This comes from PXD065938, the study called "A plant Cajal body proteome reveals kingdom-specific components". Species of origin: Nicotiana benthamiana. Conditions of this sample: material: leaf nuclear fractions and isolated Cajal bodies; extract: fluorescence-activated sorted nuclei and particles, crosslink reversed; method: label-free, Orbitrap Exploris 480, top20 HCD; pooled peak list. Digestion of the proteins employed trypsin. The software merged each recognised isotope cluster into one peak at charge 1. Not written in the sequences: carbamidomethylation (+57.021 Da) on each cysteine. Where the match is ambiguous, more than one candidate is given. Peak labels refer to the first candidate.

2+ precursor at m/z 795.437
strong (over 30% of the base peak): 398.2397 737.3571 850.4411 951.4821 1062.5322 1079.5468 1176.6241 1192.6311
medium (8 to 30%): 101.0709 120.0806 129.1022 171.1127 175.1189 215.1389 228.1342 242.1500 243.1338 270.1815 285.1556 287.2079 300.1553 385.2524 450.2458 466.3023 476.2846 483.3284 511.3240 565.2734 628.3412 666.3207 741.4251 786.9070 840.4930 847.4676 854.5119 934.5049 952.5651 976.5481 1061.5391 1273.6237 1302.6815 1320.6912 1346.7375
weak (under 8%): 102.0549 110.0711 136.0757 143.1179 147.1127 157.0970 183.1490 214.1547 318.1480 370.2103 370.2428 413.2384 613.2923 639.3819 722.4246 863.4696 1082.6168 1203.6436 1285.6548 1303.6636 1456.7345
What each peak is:
101.07 imm. Q
120.08 imm. F
129.10 int(GV-CO)
143.12 a2
157.10 int(GV)
171.11 b2
175.12 y1
214.15 int(QL-CO)
215.14 int(TI)
228.13 int(VQ)
242.15 int(QL)
270.18 b3
285.16 int(GVQ)
370.21 int(QLQ)
370.24 a4
398.24 b4
450.25 y3
483.33 a5
511.32 b5
565.27 y4
639.38 b6
666.32 y5
722.42 b7-H2O
737.36 y6
850.44 y7
951.48 y8
1061.54 y9-H2O
1079.55 y9
1192.63 y10
1302.68 y11-H2O
1303.66 y11-NH3
1320.69 y11
Peptide call: LGVQLQTIATDFQR
Confidence: almost certain, 99%
Alternative assignments: nothing close
Calculated mass: 1588.8573 Da | Intensity explained: 63% | Cleavages seen: 11 of 13 | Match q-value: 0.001 | Precursor neutral mass: 1588.859 Da